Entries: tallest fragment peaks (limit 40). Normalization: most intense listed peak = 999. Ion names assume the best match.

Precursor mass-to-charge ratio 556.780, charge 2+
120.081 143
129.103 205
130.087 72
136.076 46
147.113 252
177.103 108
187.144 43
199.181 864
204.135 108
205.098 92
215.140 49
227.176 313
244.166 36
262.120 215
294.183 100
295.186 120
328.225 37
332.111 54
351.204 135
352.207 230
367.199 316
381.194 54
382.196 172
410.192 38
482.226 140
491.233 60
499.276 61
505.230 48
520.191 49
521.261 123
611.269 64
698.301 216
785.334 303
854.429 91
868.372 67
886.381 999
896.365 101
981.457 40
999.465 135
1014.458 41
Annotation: y1-H2O (129.103), y1-NH3 (130.087), Imm-Y (136.076), y1 (147.113), internal-LT-CO (187.144), a2 (199.181), y2 (204.135), internal-LT (215.140), b2 (227.176), b3 (328.225), internal-SED (332.111), y3 (367.199), y4 (482.226), y9-H2O++ (491.233), y5 (611.269), y6 (698.301), y7 (785.334), y8-H2O (868.372), y8 (886.381), y9-H2O (981.457), y9 (999.465)
Best hit: LLTSSEDYGK
Confidence: secure, 99%
Lower-ranked matches: none
PTMs: none
Elemental formula: C48H77N11O19
Monoisotopic mass: 1111.5397 Da
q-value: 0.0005
Measured neutral mass: 1111.545 Da
Order not fixed by the main ion series: none

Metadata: Sample conditions: organism: Pseudodiploria clivosa; material: coral nubbin (tissue with skeleton). Peptides were generated by digestion with trypsin. Instrument: Orbitrap Fusion Lumos.